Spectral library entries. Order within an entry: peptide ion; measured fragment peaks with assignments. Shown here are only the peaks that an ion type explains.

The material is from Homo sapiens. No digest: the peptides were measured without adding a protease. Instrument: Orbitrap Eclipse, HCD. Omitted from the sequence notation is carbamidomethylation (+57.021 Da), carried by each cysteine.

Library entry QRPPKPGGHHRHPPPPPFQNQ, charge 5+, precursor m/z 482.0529
-----
[120.079:0.23] "immonium F"
[130.049:0.47] "y1-NH3+"
[147.075:0.41] "y1+"
[243.108:0.18] "y2-H2O+"
[244.092:0.18] "y2-NH3+"
[268.140:0.21] "b2-NH3+"
[285.167:0.15] "b2+"
[381.219:0.57] "b7++"
[462.248:0.64] "b4-NH3+"
[462.585:1.00] "b12+++"
[478.260:0.16] "b9++"
[494.939:0.49] "b13+++"
[527.286:0.25] "b14+++"
[559.640:0.39] "b15+++"
[591.988:0.20] "b16+++"
[607.363:0.23] "b5+"
[624.839:0.18] "b11++"
[673.368:0.34] "b18+++"
[693.381:0.26] "b12++"
-----
Confidence: 99%

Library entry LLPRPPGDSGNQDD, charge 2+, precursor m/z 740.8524
-----
[134.045:0.09] "y1+"
[195.114:0.09] "int PP"
[199.182:0.84] "a2+"
[227.179:0.20] "b2+"
[249.074:0.11] "y2+"
[254.164:0.75] "int PR"
[359.130:0.12] "y3-H2O+"
[480.335:0.31] "b4+"
[616.830:0.10] "b12++"
[618.772:0.13] "y12-H2O++"
[619.265:0.37] "y12-NH3++"
[620.324:0.38] "int PRPPGD"
[627.779:0.84] "y12++"
[846.500:0.23] "b8+"
[983.385:0.11] "y10-H2O+"
[984.358:0.11] "y10-NH3+"
[990.526:0.20] "b10+"
[1001.387:0.62] "y10+"
[1104.570:0.32] "b11+"
[1232.639:0.10] "b12+"
[1237.526:0.21] "y12-NH3+"
[1254.550:1.00] "y12+"
-----
Confidence: 99%

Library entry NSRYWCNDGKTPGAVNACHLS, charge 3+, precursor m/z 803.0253
-----
[133.042:0.10] "immonium C(cam)"
[155.080:0.13] "int PG"
[159.090:0.07] "immonium W"
[186.123:0.18] "int GK"
[202.083:0.07] "b2+"
[226.117:0.24] "int PGA"
[251.149:0.11] "int HL"
[341.151:0.09] "b3-NH3+"
[356.193:0.21] "y3+"
[358.179:0.12] "b3+"
[439.232:0.10] "int PGAVN"
[513.250:0.12] "y10++"
[516.224:0.13] "y4+"
[521.237:0.12] "b4+"
[577.236:0.06] "b9++"
[587.265:0.13] "y5+"
[682.796:0.16] "b11-H2O++"
[691.801:0.71] "b11++"
[701.310:0.13] "y6+"
[707.326:0.26] "b5+"
[797.033:0.15] "parent-H2O+++"
[867.355:0.14] "b6+"
[928.425:0.18] "y9+"
[981.418:0.25] "b7+"
[1025.479:1.00] "y10+"
[1079.401:0.09] "b8-NH3+"
[1096.431:0.75] "b8+"
[1126.513:0.15] "y11+"
[1136.408:0.08] "b9-NH3+"
[1153.450:0.42] "b9+"
[1281.541:0.35] "b10+"
[1364.562:0.07] "b11-H2O+"
[1365.543:0.10] "b11-NH3+"
[1382.617:0.09] "b11+"
-----
Confidence: 99%